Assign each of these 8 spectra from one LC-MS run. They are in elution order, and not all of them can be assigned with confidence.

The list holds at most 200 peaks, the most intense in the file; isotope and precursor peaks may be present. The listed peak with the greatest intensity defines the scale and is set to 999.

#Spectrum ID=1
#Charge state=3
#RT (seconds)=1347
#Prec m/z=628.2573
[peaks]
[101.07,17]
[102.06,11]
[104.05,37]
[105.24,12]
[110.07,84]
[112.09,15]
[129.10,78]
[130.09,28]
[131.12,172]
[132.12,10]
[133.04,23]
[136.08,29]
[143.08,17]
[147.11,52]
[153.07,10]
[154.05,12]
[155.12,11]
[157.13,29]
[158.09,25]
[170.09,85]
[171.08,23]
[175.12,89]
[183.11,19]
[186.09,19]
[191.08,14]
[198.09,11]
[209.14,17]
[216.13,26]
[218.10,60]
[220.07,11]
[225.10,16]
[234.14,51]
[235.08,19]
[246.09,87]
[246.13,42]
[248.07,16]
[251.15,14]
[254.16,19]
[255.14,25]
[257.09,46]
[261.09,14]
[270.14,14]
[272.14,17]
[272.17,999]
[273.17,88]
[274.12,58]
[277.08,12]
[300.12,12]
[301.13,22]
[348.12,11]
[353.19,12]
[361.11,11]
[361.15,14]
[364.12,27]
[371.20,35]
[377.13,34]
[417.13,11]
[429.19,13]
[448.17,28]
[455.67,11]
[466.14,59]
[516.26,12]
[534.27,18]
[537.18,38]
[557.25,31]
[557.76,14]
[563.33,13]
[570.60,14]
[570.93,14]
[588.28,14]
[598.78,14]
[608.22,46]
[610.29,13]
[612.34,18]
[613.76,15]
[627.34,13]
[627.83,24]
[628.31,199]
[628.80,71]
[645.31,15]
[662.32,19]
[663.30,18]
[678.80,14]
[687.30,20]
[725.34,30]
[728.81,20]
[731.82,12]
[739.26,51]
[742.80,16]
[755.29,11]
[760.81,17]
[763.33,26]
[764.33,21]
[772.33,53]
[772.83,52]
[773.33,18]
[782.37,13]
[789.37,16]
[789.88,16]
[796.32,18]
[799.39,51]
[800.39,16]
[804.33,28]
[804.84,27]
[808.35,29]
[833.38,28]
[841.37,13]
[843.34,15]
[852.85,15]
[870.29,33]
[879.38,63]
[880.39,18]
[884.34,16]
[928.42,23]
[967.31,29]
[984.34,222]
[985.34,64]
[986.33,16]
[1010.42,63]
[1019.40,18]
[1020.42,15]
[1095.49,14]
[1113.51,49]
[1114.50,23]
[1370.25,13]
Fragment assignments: [(101.07, "immonium Q"), (102.06, "immonium E"), (104.05, "immonium M"), (110.07, "immonium H"), (129.10, "y1-H2O"), (130.09, "y1-NH3"), (133.04, "immonium C(cam)"), (136.08, "immonium Y"), (147.11, "y1"), (216.13, "y2-H2O"), (234.14, "y2"), (246.13, "a2"), (274.12, "b2"), (353.19, "y3-H2O"), (361.15, "b3"), (371.20, "y3"), (516.26, "y4-H2O"), (534.27, "y4"), (557.25, "y9(2+)"), (557.76, "y9(2+) isotope"), (645.31, "y5-NH3"), (662.32, "y5"), (687.30, "y11(2+)"), (728.81, "y12-CH4SO(2+)"), (760.81, "y12(2+)"), (772.33, "y13-CH4SO(2+)"), (782.37, "y6-NH3"), (799.39, "y6"), (800.39, "y6 isotope"), (804.33, "y13(2+)"), (804.84, "y13(2+) isotope"), (884.34, "y14(2+)"), (928.42, "y7"), (1095.49, "y9-H2O"), (1113.51, "y9"), (1114.50, "y9 isotope")]
Leading candidate: LC[Carbamidomethyl]SM[Oxidation]EMGQEHQYHSK as its M+2 isotope (moderate); or LC[Carbamidomethyl]SMEM[Oxidation]GQEHQYHSK as its M+2 isotope (very weak)
Protein match: Calcium-dependent secretion activator 1 (CADPS, Q9ULU8) | Species: Homo sapiens | Observed mass: 1881.750 Da (M+2 peak)

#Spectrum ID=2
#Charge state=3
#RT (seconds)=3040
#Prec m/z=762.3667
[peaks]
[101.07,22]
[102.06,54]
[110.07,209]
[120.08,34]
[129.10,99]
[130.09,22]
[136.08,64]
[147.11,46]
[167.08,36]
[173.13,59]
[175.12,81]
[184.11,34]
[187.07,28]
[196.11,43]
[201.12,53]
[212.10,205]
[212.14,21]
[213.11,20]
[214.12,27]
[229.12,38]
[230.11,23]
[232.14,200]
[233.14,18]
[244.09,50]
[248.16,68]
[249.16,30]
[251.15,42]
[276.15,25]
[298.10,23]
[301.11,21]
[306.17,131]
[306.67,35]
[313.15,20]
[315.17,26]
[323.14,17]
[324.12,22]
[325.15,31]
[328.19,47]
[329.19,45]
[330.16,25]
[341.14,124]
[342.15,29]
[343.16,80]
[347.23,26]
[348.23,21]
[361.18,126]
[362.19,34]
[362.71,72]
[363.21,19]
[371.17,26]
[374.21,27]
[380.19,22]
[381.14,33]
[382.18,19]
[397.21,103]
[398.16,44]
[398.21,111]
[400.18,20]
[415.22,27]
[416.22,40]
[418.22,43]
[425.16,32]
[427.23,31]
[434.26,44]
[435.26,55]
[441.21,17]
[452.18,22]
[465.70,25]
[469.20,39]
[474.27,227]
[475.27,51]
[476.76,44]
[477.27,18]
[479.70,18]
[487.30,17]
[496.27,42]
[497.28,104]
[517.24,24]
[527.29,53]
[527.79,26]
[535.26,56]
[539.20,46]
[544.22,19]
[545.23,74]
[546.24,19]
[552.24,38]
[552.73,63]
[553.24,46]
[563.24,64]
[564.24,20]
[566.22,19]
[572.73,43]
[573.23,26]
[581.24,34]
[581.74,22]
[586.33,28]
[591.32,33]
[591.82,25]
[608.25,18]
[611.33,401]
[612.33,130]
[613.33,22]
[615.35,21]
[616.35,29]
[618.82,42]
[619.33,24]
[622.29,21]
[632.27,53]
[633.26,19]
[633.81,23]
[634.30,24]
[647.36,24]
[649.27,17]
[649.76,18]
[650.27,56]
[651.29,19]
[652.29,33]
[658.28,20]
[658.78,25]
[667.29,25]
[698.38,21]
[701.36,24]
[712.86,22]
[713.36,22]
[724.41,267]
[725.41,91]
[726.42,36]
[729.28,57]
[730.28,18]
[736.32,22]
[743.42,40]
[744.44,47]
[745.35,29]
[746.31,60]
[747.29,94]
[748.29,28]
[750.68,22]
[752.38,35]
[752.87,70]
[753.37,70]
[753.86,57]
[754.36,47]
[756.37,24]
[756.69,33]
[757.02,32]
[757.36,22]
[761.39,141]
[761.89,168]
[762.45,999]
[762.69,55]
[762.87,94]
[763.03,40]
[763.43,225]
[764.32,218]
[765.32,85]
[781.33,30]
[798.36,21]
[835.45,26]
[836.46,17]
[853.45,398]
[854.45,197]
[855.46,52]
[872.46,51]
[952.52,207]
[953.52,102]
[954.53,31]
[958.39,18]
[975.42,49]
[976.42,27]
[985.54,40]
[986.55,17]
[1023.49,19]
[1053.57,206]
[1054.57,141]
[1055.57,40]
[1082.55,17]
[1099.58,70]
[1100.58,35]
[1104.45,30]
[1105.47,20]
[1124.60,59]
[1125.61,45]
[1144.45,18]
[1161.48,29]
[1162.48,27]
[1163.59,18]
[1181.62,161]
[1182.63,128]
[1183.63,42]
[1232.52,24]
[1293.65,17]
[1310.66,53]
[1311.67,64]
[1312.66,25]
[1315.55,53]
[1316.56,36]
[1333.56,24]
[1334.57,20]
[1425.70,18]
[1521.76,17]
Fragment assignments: [(102.06, "immonium E"), (110.07, "immonium H"), (129.10, "a1"), (136.08, "immonium Y"), (173.13, "int TV-CO"), (175.12, "y1"), (184.11, "int NP-CO"), (187.07, "int GE"), (196.11, "b2-H2O"), (201.12, "int TV"), (212.10, "int NP"), (213.11, "int NP isotope"), (214.12, "b2"), (229.12, "int VE"), (230.11, "int GAT"), (232.14, "y2"), (233.14, "y2 isotope"), (244.09, "int NE"), (251.15, "int IH"), (301.11, "int NEG"), (306.17, "y5(2+)"), (306.67, "y5(2+) isotope"), (315.17, "a3"), (323.14, "int PNE-H2O"), (325.15, "b3-H2O"), (330.16, "int TVE"), (341.14, "int PNE"), (342.15, "int PNE isotope"), (343.16, "b3"), (361.18, "y3"), (362.19, "y3 isotope"), (362.71, "y6(2+)"), (380.19, "int EIH"), (382.18, "b4-H2O"), (398.16, "int PNEG"), (400.18, "b4"), (418.22, "y7-H2O(2+)"), (427.23, "y7(2+)"), (469.20, "int PNEGA"), (474.27, "y4"), (475.27, "y4 isotope"), (476.76, "y8(2+)"), (477.27, "y8(2+) isotope"), (479.70, "b9-NH3(2+)"), (527.29, "y9(2+)"), (527.79, "y9(2+) isotope"), (544.22, "b10-NH3(2+)"), (545.23, "b5-H2O"), (546.24, "b5-H2O isotope"), (552.73, "b10(2+)"), (553.24, "b10(2+) isotope"), (563.24, "b5"), (572.73, "b11-NH3(2+)"), (573.23, "b11-NH3(2+) isotope"), (591.32, "y11(2+)"), (591.82, "y11(2+) isotope"), (608.25, "b12-NH3(2+)"), (611.33, "y5"), (612.33, "y5 isotope"), (613.33, "y5 2nd isotope"), (632.27, "b6-H2O"), (633.26, "b6-H2O isotope"), (650.27, "b6"), (658.28, "b13-H2O(2+)"), (658.78, "b13-H2O(2+) isotope"), (667.29, "b13(2+)"), (712.86, "y13(2+)"), (713.36, "y13(2+) isotope"), (724.41, "y6"), (725.41, "y6 isotope"), (726.42, "y6 2nd isotope"), (736.32, "a7"), (746.31, "b7-H2O"), (747.29, "b7-NH3"), (748.29, "b7-NH3 isotope"), (752.38, "y14-H2O(2+)"), (752.87, "y14-NH3(2+)"), (753.37, "y14-NH3(2+) isotope"), (756.37, "precursor-H2O(3+)"), (764.32, "b7"), (765.32, "b7 isotope"), (781.33, "b15(2+)"), (835.45, "y7-H2O"), (853.45, "y7"), (854.45, "y7 isotope"), (855.46, "y7 2nd isotope"), (952.52, "y8"), (953.52, "y8 isotope"), (954.53, "y8 2nd isotope"), (958.39, "b9-NH3"), (975.42, "b9"), (976.42, "b9 isotope"), (1053.57, "y9"), (1054.57, "y9 isotope"), (1055.57, "y9 2nd isotope"), (1104.45, "b10"), (1124.60, "y10"), (1125.61, "y10 isotope"), (1144.45, "b11-NH3"), (1161.48, "b11"), (1162.48, "b11 isotope"), (1181.62, "y11"), (1182.63, "y11 isotope"), (1183.63, "y11 2nd isotope"), (1232.52, "b12"), (1310.66, "y12"), (1311.67, "y12 isotope"), (1315.55, "b13-H2O"), (1316.56, "b13-H2O isotope"), (1333.56, "b13"), (1334.57, "b13 isotope"), (1521.76, "y14")]
Leading candidate: [Formyl]-KGEGYSNPNEGATVEIHLEGR (moderate)
Observed mass: 2284.078 Da

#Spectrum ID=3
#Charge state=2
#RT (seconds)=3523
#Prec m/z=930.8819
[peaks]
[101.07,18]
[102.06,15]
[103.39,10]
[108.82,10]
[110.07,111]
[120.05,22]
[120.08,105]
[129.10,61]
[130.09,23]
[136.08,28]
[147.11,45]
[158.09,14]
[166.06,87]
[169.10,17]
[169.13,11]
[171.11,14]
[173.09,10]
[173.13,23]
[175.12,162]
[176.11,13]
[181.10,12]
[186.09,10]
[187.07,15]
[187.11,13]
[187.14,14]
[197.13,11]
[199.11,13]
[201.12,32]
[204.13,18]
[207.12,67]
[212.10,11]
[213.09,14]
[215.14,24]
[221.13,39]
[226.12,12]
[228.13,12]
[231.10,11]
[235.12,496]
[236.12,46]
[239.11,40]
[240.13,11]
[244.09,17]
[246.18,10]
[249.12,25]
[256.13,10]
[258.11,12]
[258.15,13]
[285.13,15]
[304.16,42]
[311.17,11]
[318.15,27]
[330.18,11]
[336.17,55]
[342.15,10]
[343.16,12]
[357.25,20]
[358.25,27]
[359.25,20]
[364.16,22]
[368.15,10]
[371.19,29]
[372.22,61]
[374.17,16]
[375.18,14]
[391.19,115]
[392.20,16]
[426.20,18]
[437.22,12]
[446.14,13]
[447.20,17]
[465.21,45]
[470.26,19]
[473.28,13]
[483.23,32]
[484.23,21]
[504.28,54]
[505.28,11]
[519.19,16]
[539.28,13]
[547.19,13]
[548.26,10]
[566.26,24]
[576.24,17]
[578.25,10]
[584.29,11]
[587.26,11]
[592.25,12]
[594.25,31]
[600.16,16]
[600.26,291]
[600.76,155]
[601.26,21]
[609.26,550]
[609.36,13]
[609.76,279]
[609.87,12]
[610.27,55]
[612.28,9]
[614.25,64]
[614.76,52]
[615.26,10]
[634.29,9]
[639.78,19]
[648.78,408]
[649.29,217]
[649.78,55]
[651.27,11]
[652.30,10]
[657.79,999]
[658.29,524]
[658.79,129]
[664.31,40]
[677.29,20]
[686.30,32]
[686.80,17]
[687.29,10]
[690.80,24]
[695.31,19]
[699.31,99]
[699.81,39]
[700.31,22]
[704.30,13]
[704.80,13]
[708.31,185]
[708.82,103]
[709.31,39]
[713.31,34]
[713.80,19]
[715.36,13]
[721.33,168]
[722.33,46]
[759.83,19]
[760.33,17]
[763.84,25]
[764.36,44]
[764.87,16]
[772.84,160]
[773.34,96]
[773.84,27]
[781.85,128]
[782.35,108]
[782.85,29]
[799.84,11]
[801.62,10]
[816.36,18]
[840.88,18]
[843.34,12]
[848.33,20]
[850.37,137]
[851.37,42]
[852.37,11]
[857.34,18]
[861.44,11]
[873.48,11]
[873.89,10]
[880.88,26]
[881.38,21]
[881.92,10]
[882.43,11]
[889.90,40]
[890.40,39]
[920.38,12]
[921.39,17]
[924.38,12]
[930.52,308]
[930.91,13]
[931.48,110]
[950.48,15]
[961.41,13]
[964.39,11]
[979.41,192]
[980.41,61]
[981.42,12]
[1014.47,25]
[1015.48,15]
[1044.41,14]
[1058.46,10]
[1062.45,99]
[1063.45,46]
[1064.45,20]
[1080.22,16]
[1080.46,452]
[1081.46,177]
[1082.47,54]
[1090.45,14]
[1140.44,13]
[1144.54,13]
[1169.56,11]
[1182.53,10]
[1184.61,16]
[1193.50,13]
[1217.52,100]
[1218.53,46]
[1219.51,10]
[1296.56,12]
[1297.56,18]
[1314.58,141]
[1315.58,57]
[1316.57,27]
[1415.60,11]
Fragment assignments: [(102.06, "immonium E"), (110.07, "immonium H"), (120.08, "immonium F"), (158.09, "y1-NH3"), (171.11, "int TP-CO"), (173.13, "int LS-CO"), (175.12, "y1"), (181.10, "int TP-H2O"), (187.07, "int EG"), (199.11, "int TP"), (201.12, "int LS"), (207.12, "int PH-CO"), (213.09, "int TE-H2O"), (221.13, "int FT-CO"), (231.10, "int TE"), (235.12, "int PH"), (236.12, "int PH isotope"), (239.11, "int HT"), (249.12, "int FT"), (304.16, "y2"), (318.15, "int TPH-H2O"), (336.17, "int TPH"), (368.15, "int HTE"), (374.17, "y3-NH3"), (391.19, "y3"), (392.20, "y3 isotope"), (437.22, "int TPHT"), (446.14, "b3"), (465.21, "int PHTE"), (483.23, "int FTPH"), (504.28, "y4"), (505.28, "y4 isotope"), (519.19, "a4"), (547.19, "b4"), (594.25, "int PHTEE"), (600.26, "y10-H2O(2+)"), (600.76, "y10-H2O(2+) isotope"), (601.26, "y10-H2O(2+) 2nd isotope"), (609.26, "y10(2+)"), (609.76, "y10(2+) isotope"), (610.27, "y10(2+) 2nd isotope"), (648.78, "y11-H2O(2+)"), (649.29, "y11-H2O(2+) isotope"), (649.78, "y11-H2O(2+) 2nd isotope"), (651.27, "int PHTEEG"), (657.79, "y11(2+)"), (658.29, "y11(2+) isotope"), (658.79, "y11(2+) 2nd isotope"), (664.31, "y5"), (699.31, "y12-H2O(2+)"), (699.81, "y12-H2O(2+) isotope"), (700.31, "y12-H2O(2+) 2nd isotope"), (704.30, "y6-NH3"), (708.31, "y12(2+)"), (708.82, "y12(2+) isotope"), (709.31, "y12(2+) 2nd isotope"), (721.33, "y6"), (722.33, "y6 isotope"), (772.84, "y13-H2O(2+)"), (773.34, "y13-H2O(2+) isotope"), (773.84, "y13-H2O(2+) 2nd isotope"), (781.85, "y13(2+)"), (782.35, "y13(2+) isotope"), (782.85, "y13(2+) 2nd isotope"), (848.33, "y14-H2O(2+)"), (850.37, "y7"), (851.37, "y7 isotope"), (852.37, "y7 2nd isotope"), (857.34, "y14(2+)"), (961.41, "y8-H2O"), (979.41, "y8"), (980.41, "y8 isotope"), (981.42, "y8 2nd isotope"), (1062.45, "y9-H2O"), (1063.45, "y9-H2O isotope"), (1064.45, "y9-H2O 2nd isotope"), (1080.46, "y9"), (1081.46, "y9 isotope"), (1082.47, "y9 2nd isotope"), (1217.52, "y10"), (1218.53, "y10 isotope"), (1296.56, "y11-H2O"), (1297.56, "y11-H2O isotope"), (1314.58, "y11"), (1315.58, "y11 isotope")]
Leading candidate: FC[Trioxidation]FTPHTEEGC[Carbamidomethyl]LSER (strong)
Protein match: Fatty acid synthase (FASN, P49327) | Species: Homo sapiens | Observed mass: 1859.749 Da

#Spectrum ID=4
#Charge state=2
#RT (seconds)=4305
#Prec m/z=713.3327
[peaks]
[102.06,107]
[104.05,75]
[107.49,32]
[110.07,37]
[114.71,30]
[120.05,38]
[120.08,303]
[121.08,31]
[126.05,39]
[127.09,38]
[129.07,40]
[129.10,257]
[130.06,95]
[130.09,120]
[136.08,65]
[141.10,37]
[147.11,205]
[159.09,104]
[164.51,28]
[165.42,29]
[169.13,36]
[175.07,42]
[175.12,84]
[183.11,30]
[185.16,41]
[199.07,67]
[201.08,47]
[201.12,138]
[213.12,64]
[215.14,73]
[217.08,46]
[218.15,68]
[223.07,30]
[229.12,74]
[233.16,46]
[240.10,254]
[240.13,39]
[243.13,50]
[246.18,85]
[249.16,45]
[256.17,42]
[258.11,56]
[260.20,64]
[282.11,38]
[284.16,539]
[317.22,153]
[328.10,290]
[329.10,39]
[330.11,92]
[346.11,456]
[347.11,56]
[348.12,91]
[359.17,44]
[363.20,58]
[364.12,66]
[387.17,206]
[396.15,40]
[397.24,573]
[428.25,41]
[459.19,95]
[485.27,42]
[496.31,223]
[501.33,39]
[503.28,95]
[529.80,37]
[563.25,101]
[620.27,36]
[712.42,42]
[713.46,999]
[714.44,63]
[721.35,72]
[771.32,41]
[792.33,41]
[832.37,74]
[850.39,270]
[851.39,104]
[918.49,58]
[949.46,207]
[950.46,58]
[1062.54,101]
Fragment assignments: [(102.06, "a1"), (104.05, "immonium M"), (129.10, "y1-H2O"), (130.09, "y1-NH3"), (147.11, "y1"), (159.09, "immonium W"), (199.07, "b2-H2O"), (217.08, "b2"), (246.18, "y2"), (346.11, "b3-H2O"), (347.11, "b3-H2O isotope"), (364.12, "b3"), (459.19, "b4-H2O"), (485.27, "y4-H2O"), (503.28, "y4"), (721.35, "y5"), (850.39, "y6"), (851.39, "y6 isotope"), (949.46, "y7"), (950.46, "y7 isotope"), (1062.54, "y8")]
Leading candidate: ESM[Oxidation]LVEW[Dioxidation]EQVK (strong)
Protein match: Nuclear pore complex protein Nup93 (NUP93, Q8N1F7) | Species: Homo sapiens | Observed mass: 1424.651 Da

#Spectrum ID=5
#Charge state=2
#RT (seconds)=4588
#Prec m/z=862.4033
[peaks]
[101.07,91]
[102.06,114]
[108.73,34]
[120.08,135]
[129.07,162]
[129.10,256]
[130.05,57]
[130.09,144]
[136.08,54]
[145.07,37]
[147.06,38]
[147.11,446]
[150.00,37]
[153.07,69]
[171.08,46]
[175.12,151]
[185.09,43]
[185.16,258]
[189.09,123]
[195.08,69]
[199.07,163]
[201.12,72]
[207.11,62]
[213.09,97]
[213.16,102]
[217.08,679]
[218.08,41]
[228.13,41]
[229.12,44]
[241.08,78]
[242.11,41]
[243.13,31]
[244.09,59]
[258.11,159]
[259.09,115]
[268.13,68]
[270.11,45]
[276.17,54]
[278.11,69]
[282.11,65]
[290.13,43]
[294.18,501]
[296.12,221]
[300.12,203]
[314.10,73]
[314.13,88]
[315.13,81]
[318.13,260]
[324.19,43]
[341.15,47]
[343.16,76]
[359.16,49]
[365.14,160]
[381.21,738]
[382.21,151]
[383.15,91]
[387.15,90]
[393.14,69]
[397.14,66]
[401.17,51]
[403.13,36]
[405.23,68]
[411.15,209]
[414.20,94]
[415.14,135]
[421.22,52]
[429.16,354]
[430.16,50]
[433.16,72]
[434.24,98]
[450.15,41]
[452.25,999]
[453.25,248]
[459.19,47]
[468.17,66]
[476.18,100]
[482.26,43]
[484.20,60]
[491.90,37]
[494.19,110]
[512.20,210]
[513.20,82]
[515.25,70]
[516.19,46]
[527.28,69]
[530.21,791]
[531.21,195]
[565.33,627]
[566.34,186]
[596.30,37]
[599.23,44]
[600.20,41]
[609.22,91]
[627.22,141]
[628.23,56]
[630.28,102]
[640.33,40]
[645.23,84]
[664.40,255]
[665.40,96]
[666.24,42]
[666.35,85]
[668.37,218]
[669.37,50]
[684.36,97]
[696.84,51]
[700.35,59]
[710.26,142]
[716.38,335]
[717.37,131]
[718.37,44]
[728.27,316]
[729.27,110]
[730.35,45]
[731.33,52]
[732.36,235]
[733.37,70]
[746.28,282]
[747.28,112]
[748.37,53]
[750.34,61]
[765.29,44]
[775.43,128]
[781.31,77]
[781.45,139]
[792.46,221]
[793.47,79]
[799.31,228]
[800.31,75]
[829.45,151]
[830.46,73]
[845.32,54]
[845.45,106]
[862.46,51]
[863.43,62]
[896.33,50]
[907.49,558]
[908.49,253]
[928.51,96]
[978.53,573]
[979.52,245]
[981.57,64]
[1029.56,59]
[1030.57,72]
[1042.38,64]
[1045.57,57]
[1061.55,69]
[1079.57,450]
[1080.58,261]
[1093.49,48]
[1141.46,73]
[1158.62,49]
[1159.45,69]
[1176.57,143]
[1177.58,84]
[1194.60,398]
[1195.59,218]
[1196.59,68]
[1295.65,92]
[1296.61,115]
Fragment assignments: [(101.07, "immonium Q"), (102.06, "a1"), (120.08, "immonium F"), (129.10, "y1-H2O"), (130.09, "y1-NH3"), (147.11, "y1"), (185.09, "a2"), (185.16, "int VI-CO"), (189.09, "int TD-CO"), (195.08, "b2-H2O"), (199.07, "int TD-H2O"), (213.09, "b2"), (213.16, "int VI"), (217.08, "int TD"), (218.08, "int TD isotope"), (228.13, "int QV"), (244.09, "int DQ"), (276.17, "y2-H2O"), (282.11, "int T[Dehydrated]TD-H2O"), (294.18, "y2"), (296.12, "b3-H2O"), (300.12, "int T[Dehydrated]TD"), (314.13, "b3"), (315.13, "int ADQ"), (318.13, "int TDT"), (343.16, "int DQV"), (381.21, "y3"), (382.21, "y3 isotope"), (401.17, "a4"), (411.15, "b4-H2O"), (414.20, "int ADQV"), (429.16, "b4"), (430.16, "b4 isotope"), (433.16, "int TDTD"), (434.24, "y4-H2O"), (452.25, "y4"), (453.25, "y4 isotope"), (512.20, "b5-H2O"), (530.21, "b5"), (531.21, "b5 isotope"), (565.33, "y5"), (566.34, "y5 isotope"), (627.22, "b6-H2O"), (628.23, "b6-H2O isotope"), (645.23, "b6"), (664.40, "y6"), (665.40, "y6 isotope"), (696.84, "y13-H2O(2+)"), (728.27, "b7-H2O"), (729.27, "b7-H2O isotope"), (746.28, "b7"), (747.28, "b7 isotope"), (775.43, "y7-NH3"), (792.46, "y7"), (793.47, "y7 isotope"), (799.31, "b8-H2O"), (800.31, "b8-H2O isotope"), (907.49, "y8"), (908.49, "y8 isotope"), (978.53, "y9"), (979.52, "y9 isotope"), (1079.57, "y10"), (1080.58, "y10 isotope"), (1141.46, "b11-H2O"), (1194.60, "y11"), (1295.65, "y12")]
Leading candidate: ET[Dehydrated]TDTDTADQVIASFK (weak); or E[Dehydrated]TTDTDTADQVIASFK (weak); or ETT[Dehydrated]DTDTADQVIASFK (very weak)
Protein match: Alpha-actinin-4 (ACTN4, O43707) | Species: Homo sapiens | Observed mass: 1722.792 Da

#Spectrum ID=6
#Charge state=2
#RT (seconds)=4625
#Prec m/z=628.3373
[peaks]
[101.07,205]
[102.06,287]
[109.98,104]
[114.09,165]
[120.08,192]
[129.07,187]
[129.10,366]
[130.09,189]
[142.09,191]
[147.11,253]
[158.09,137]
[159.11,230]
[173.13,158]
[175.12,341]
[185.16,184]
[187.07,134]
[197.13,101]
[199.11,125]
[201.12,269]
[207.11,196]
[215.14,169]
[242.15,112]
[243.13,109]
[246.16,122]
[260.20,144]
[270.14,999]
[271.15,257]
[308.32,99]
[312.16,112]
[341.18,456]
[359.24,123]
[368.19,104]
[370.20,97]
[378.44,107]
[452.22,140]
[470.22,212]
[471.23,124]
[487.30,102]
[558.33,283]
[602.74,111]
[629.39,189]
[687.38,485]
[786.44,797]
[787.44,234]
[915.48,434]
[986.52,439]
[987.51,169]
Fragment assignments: [(101.07, "immonium Q"), (102.06, "immonium E"), (114.09, "a1"), (142.09, "b1"), (158.09, "y1-NH3"), (175.12, "y1"), (242.15, "a2"), (246.16, "y2"), (270.14, "b2"), (271.15, "b2 isotope"), (341.18, "b3"), (359.24, "y3"), (452.22, "b4-H2O"), (470.22, "b4"), (487.30, "y4"), (558.33, "y5"), (687.38, "y6"), (786.44, "y7"), (787.44, "y7 isotope"), (915.48, "y8"), (986.52, "y9"), (987.51, "y9 isotope")]
Leading candidate: [Formyl]-IQAEVEAQLAR (strong)
Protein match: Unconventional myosin-VI (MYO6, Q9UM54) | Species: Homo sapiens | Observed mass: 1254.660 Da

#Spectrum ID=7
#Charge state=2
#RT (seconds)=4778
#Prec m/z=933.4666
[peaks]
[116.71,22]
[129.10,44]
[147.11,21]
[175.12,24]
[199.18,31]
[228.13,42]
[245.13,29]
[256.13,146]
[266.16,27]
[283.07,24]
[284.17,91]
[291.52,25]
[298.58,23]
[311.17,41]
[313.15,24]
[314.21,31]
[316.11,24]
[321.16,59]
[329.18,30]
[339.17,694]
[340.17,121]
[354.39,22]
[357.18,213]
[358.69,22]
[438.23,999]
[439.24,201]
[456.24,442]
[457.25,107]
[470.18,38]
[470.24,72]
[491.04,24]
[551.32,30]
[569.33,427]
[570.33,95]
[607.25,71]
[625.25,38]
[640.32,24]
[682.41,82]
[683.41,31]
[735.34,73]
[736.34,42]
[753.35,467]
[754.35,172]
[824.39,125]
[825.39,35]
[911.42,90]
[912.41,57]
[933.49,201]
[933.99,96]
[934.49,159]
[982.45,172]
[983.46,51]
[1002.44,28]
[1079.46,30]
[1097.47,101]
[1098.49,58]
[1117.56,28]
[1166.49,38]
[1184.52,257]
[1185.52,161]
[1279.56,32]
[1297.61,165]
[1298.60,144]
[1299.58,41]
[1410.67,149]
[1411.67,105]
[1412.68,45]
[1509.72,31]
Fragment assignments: [(129.10, "y1-H2O"), (147.11, "y1"), (228.13, "a2"), (256.13, "b2"), (266.16, "y2-H2O"), (284.17, "y2"), (313.15, "int SAPG"), (314.21, "int LTV"), (316.11, "int EGE"), (329.18, "a3"), (339.17, "b3-H2O"), (340.17, "b3-H2O isotope"), (357.18, "b3"), (438.23, "b4-H2O"), (439.24, "b4-H2O isotope"), (456.24, "b4"), (457.25, "b4 isotope"), (470.24, "y4"), (551.32, "b5-H2O"), (569.33, "b5"), (570.33, "b5 isotope"), (607.25, "int PGEGEH"), (682.41, "b6"), (683.41, "b6 isotope"), (735.34, "y7-H2O"), (736.34, "y7-H2O isotope"), (753.35, "y7"), (754.35, "y7 isotope"), (824.39, "y8"), (825.39, "y8 isotope"), (911.42, "y9"), (912.41, "y9 isotope"), (982.45, "y10"), (1079.46, "y11-H2O"), (1097.47, "y11"), (1166.49, "y12-H2O"), (1184.52, "y12"), (1297.61, "y13"), (1410.67, "y14"), (1411.67, "y14 isotope"), (1412.68, "y14 2nd isotope")]
Leading candidate: [Formyl]-NLTVILSDASAPGEGEHK (strong)
Protein match: 5'-3' exoribonuclease 2 (XRN2, Q9H0D6) | Species: Homo sapiens | Observed mass: 1864.919 Da

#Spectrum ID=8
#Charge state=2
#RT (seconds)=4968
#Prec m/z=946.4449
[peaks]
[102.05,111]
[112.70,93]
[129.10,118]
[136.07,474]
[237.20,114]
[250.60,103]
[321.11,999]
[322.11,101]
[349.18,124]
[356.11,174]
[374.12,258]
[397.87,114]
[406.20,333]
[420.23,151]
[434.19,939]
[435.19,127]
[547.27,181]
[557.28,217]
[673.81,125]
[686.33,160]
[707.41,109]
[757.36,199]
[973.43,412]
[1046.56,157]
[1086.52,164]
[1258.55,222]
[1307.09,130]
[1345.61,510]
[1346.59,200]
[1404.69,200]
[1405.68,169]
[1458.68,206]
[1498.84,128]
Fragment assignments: [(102.05, "immonium E"), (129.10, "y1-H2O"), (136.07, "immonium Y"), (321.11, "b2"), (322.11, "b2 isotope"), (406.20, "a3"), (420.23, "y3"), (434.19, "b3"), (435.19, "b3 isotope"), (547.27, "b4"), (557.28, "y4"), (686.33, "y5"), (757.36, "y6"), (973.43, "y8"), (1086.52, "y9"), (1345.61, "y12"), (1458.68, "y13")]
Leading candidate: [Formyl]-EYLLSGDISEAEHC[Carbamidomethyl]LK (strong)
Protein match: Programmed cell death protein 4 (PDCD4, Q53EL6) | Species: Homo sapiens | Observed mass: 1890.875 Da

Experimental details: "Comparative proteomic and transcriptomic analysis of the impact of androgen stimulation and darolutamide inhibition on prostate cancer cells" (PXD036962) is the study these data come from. Sample origin: Homo sapiens. The proteins were cleaved with trypsin. Which instrument and fragmentation? Q Exactive Plus and HCD.